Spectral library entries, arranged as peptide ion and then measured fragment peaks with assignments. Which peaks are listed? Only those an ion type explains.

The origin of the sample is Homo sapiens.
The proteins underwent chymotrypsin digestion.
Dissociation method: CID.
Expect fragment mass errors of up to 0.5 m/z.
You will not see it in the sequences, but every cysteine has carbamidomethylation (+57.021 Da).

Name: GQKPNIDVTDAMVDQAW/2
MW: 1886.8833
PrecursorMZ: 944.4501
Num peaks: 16
638.35 338 b(6)
749.50 539 y(6)
753.43 361 b(7)
820.42 565 y(7)
842.40 999 b(16)^2
852.26 954 y(15)^2 or b(8)
918.43 360 y(8)-NH3
935.76 722 prec-H2O^2
1036.57 536 y(9)
1068.58 552 b(10)
1069.56 365 b(10) M+1
1270.58 468 b(12)
1271.62 415 b(12) M+1
1369.73 674 b(13)
1370.66 644 b(13) M+1
1574.68 321 y(14)
Probability correct: 99%